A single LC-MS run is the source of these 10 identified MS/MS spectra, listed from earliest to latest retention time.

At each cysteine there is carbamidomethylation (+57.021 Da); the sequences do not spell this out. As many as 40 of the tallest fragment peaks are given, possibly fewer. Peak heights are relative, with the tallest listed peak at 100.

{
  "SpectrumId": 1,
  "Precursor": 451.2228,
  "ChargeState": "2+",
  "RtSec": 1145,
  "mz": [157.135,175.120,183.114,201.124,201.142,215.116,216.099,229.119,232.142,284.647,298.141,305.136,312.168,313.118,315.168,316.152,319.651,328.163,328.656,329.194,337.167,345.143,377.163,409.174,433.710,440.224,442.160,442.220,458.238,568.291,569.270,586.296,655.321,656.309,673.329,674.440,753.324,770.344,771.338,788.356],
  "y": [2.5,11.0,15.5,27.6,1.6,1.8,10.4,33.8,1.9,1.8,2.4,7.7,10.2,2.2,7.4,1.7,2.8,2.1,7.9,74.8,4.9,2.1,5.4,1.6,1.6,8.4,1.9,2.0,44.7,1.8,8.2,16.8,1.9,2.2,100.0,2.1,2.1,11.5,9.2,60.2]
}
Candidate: LDSQEPGR, almost certain
Matched intensity: 89% | Backbone bonds with an ion: 7 of 7
Ions assigned: 673.329 = y6, 329.194 = y3, 788.356 = y7, 458.238 = y4, 229.119 = b2, 201.124 = a2, 586.296 = y5, 770.344 = y7-H2O, 175.120 = y1, 216.099 = SQ internal, 312.168 = y3-NH3, 771.338 = y7-NH3, 440.224 = y4-H2O, 569.270 = y5-NH3, 328.656 = y6-NH3(2+), 337.167 = y6(2+), 298.141 = b3-H2O, 656.309 = y6-NH3, 328.163 = y6-H2O(2+), 345.143 = SQE internal, 442.220 = parent-H2O(2+), 655.321 = y6-H2O, 232.142 = y2, 568.291 = y5-H2O, 284.647 = y5-H2O(2+), 215.116 = y2-NH3, 316.152 = b3

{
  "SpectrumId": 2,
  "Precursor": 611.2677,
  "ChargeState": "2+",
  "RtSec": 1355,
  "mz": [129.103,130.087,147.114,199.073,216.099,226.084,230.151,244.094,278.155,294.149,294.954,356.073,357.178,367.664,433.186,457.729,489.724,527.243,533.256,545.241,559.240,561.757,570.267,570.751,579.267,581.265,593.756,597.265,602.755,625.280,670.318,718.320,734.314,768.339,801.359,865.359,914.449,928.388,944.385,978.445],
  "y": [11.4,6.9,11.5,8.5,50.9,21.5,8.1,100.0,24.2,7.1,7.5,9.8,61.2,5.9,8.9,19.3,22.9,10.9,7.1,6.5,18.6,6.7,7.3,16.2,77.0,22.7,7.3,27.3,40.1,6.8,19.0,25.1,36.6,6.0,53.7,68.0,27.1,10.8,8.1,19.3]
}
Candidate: NEIMHSSEM[Oxidation]K, highly likely
Matched intensity: 80% | Backbone bonds with an ion: 6 of 9
Ions assigned: 244.094 = b2, 579.267 = parent-CH4SO(2+), 865.359 = y7, 357.178 = b3, 801.359 = y7-CH4SO, 216.099 = a2, 602.755 = parent-NH3(2+), 734.314 = y6, 597.265 = y5, 914.449 = y8-CH4SO, 489.724 = y8(2+), 226.084 = b2-H2O, 978.445 = y8, 457.729 = y8-CH4SO(2+), 670.318 = y6-CH4SO, 147.114 = y1, 129.103 = y1-H2O, 928.388 = b8, 433.186 = y7(2+), 230.151 = y2-CH4SO, 533.256 = y5-CH4SO, 294.149 = y2, 130.087 = y1-NH3, 625.280 = b5, 545.241 = y9-H2O(2+), 367.664 = y6(2+)

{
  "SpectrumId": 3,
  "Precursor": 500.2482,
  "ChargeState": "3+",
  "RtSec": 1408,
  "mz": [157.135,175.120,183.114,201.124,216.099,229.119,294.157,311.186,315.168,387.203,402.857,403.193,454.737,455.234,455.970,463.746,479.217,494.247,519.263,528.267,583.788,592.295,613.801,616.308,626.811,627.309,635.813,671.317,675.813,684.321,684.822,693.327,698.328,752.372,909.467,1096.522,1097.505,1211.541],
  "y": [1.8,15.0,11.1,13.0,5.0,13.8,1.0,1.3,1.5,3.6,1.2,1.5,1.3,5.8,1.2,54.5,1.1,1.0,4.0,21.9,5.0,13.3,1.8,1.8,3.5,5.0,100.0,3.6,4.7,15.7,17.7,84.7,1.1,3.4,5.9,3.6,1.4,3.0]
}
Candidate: LDSQEPGRQTPDR, almost certain
Matched intensity: 89% | Backbone bonds with an ion: 8 of 12
Ions assigned: 635.813 = y11(2+), 693.327 = y12(2+), 463.746 = y8(2+), 528.267 = y9(2+), 684.822 = y12-H2O(2+) 13C, 684.321 = y12-H2O(2+), 175.120 = y1, 229.119 = b2, 592.295 = y10(2+), 201.124 = a2, 455.234 = y8-NH3(2+), 583.788 = y10-NH3(2+), 627.309 = y11-H2O(2+) 13C, 216.099 = SQ internal, 519.263 = y9-H2O(2+), 387.203 = y3, 626.811 = y11-H2O(2+), 616.308 = y5, 454.737 = y8-H2O(2+), 311.186 = PGR internal, 494.247 = parent-H2O(3+)

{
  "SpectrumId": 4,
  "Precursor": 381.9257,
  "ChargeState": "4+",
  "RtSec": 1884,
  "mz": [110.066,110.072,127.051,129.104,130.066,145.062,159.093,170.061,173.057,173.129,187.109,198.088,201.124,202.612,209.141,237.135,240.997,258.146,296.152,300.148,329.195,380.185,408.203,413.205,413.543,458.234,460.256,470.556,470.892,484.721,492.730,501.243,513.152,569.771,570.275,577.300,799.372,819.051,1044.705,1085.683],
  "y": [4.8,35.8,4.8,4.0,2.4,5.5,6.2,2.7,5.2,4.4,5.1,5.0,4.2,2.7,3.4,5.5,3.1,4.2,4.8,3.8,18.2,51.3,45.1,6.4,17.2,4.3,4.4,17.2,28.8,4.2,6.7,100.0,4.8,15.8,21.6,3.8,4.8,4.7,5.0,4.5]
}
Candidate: NGDVHWGNCRPGR, highly likely
Matched intensity: 27% | Backbone bonds with an ion: 4 of 12
Ions assigned: 110.072 = immonium H, 470.892 = y12(3+), 570.275 = y9(2+), 329.195 = y3, 413.543 = y10(3+), 159.093 = immonium W, 799.372 = y7-NH3

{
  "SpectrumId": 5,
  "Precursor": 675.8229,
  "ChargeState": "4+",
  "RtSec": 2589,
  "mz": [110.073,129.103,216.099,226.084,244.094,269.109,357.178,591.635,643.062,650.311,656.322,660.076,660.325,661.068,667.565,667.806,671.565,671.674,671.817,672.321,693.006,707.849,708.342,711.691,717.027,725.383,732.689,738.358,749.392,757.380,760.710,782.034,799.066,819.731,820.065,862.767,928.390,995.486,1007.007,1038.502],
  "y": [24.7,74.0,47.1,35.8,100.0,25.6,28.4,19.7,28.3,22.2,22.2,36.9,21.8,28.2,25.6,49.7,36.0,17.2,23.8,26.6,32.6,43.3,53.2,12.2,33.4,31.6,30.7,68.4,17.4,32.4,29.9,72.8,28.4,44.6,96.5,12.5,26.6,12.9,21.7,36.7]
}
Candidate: NEIMHSSEMKVSSTWLRDFQM[Oxidation]K, highly likely
Matched intensity: 61% | Backbone bonds with an ion: 7 of 21
Ions assigned: 244.094 = b2, 820.065 = y20(3+) 13C, 129.103 = y1-H2O, 782.034 = y19(3+), 738.358 = y18(3+), 216.099 = a2, 819.731 = y20(3+), 707.849 = y11(2+), 1038.502 = y17(2+), 671.565 = parent-NH3(4+), 226.084 = b2-H2O, 757.380 = y12(2+), 725.383 = y12-CH4SO(2+), 357.178 = b3, 928.390 = b8, 269.109 = MH internal, 110.073 = immonium H, 671.817 = parent-NH3(4+) 13C, 591.635 = y14(3+)

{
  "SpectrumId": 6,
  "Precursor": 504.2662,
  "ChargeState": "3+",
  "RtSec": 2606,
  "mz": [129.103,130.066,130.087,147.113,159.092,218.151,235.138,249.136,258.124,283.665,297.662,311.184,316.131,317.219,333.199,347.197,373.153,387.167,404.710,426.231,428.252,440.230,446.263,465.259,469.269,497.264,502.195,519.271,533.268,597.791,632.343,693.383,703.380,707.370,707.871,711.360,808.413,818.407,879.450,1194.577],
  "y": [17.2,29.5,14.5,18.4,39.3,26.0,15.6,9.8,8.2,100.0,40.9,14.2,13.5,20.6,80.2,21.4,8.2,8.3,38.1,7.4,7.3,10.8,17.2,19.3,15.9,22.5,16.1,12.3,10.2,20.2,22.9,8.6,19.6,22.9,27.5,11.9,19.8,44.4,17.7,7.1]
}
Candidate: PGRWPVDAWEVAK, almost certain
Matched intensity: 69% | Backbone bonds with an ion: 11 of 12
Ions assigned: 818.407 = y7, 297.662 = b5(2+), 159.092 = immonium W, 404.710 = b7(2+), 707.871 = y12(2+) 13C, 218.151 = y2, 707.370 = y12(2+), 632.343 = y5, 497.264 = b4, 347.197 = b6(2+), 317.219 = y3, 597.791 = b10(2+), 808.413 = b7, 703.380 = y6, 147.113 = y1, 879.450 = b8, 446.263 = y4, 129.103 = y1-H2O, 502.195 = DAWE internal, 469.269 = a4, 130.087 = y1-NH3, 311.184 = b3, 316.131 = WE internal, 440.230 = b8(2+), 533.268 = b9(2+), 249.136 = b4(2+), 693.383 = b6, 387.167 = AWE internal, 258.124 = AW internal, 373.153 = DAW internal, 428.252 = y4-H2O, 1194.577 = b10

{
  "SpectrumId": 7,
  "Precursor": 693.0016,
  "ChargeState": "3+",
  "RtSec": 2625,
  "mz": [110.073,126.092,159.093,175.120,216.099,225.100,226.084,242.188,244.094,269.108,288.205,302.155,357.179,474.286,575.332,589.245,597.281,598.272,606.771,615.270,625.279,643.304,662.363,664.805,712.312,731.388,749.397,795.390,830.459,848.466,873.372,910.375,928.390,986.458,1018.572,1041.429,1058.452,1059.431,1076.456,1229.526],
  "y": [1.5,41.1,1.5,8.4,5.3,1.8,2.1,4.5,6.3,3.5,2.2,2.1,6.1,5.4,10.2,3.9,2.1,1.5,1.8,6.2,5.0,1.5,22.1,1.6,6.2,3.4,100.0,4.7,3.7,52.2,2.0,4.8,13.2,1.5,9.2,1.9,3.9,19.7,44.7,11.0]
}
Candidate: NEIMHSSEMK[Acetyl]VSSTWLR, almost certain
Matched intensity: 84% | Backbone bonds with an ion: 14 of 16
Ions assigned: 749.397 = y6, 848.466 = y7, 126.092 = immonium K(ac)-NH3, 662.363 = y5, 1059.431 = b9, 928.390 = b8, 1229.526 = b10, 575.332 = y4, 1018.572 = y8, 175.120 = y1, 244.094 = b2, 712.312 = b6, 615.270 = b10(2+), 357.179 = b3, 474.286 = y3, 216.099 = a2, 625.279 = b5, 910.375 = b8-H2O, 795.390 = y13(2+), 830.459 = y7-H2O, 269.108 = MH internal, 731.388 = y6-H2O, 288.205 = y2, 302.155 = MK[Acetyl] internal, 597.281 = a5, 226.084 = b2-H2O, 225.100 = HS internal, 664.805 = b11(2+), 110.073 = immonium H, 159.093 = immonium W

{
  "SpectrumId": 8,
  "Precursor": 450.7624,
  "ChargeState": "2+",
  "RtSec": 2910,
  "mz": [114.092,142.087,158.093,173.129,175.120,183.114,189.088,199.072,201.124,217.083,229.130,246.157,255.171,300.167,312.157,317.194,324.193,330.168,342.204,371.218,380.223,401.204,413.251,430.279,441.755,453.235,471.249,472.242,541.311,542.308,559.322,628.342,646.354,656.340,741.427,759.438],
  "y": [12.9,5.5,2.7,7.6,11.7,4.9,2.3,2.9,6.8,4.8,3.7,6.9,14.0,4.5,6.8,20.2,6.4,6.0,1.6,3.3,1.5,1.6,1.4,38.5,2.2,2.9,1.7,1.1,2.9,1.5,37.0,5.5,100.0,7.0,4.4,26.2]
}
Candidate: [Acetyl]-VLSELAAR, almost certain
Matched intensity: 97% | Backbone bonds with an ion: 7 of 7
Ions assigned: 646.354 = y6, 430.279 = y4, 559.322 = y5, 759.438 = y7, 317.194 = y3, 255.171 = b2, 114.092 = a1, 175.120 = y1, 173.129 = LS-CO internal, 246.157 = y2, 201.124 = LS internal, 312.157 = LSE-H2O internal, 324.193 = b3-H2O, 330.168 = LSE internal, 628.342 = y6-H2O, 142.087 = b1, 183.114 = LS-H2O internal, 217.083 = SE internal, 300.167 = y3-NH3, 741.427 = y7-H2O, 229.130 = y2-NH3, 371.218 = y7-H2O(2+), 453.235 = b4-H2O, 199.072 = SE-H2O internal, 541.311 = y5-H2O, 158.093 = y1-NH3, 189.088 = SE-CO internal, 441.755 = parent-H2O(2+), 471.249 = b4, 342.204 = b3, 401.204 = SELA internal, 380.223 = y7(2+), 413.251 = y4-NH3

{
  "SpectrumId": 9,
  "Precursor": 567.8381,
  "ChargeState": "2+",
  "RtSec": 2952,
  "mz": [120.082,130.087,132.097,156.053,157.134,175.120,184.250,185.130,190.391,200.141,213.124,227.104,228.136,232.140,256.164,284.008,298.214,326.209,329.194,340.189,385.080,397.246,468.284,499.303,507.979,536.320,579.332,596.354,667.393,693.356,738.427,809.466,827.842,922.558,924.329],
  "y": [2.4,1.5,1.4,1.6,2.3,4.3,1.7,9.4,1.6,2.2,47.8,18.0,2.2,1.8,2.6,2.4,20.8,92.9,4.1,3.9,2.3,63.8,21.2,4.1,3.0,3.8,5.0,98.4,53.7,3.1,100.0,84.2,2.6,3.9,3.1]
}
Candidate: [Acetyl]-GLLAAAPGLGPR, almost certain
Matched intensity: 91% | Backbone bonds with an ion: 8 of 11
Ions assigned: 738.427 = y8, 596.354 = y6, 326.209 = b3, 809.466 = y9, 397.246 = b4, 667.393 = y7, 213.124 = b2, 468.284 = b5, 298.214 = a3, 185.130 = a2, 579.332 = y6-NH3, 175.120 = y1, 329.194 = y3, 499.303 = y5, 922.558 = y10, 256.164 = LAA internal, 228.136 = GLG internal

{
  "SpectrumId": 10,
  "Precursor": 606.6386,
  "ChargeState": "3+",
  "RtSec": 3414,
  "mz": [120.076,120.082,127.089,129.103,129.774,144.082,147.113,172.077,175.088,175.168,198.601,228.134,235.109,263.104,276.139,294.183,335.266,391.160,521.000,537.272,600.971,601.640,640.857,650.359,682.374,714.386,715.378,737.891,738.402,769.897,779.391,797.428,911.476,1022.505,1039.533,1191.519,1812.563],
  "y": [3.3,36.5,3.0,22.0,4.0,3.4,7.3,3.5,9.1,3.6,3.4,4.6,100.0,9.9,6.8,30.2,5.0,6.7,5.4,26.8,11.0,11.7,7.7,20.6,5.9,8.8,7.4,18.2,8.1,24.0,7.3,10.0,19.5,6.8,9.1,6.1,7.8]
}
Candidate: DFQM[Oxidation]KIQNFLNEFK, almost certain
Matched intensity: 78% | Backbone bonds with an ion: 10 of 13
Ions assigned: 235.109 = a2, 120.082 = immonium F, 294.183 = y2, 537.272 = y4, 769.897 = y12-NH3(2+), 129.103 = y1-H2O, 650.359 = y5, 911.476 = y7, 600.971 = parent-NH3(3+), 797.428 = y6, 263.104 = b2, 1039.533 = y8, 714.386 = y11(2+), 640.857 = y10(2+), 147.113 = y1, 779.391 = b6, 276.139 = FQ internal, 1022.505 = y8-NH3, 391.160 = b3, 682.374 = y11-CH4SO(2+)

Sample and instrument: Sample organism: Homo sapiens. The peptides result from digestion with trypsin. Fragmentation used: HCD.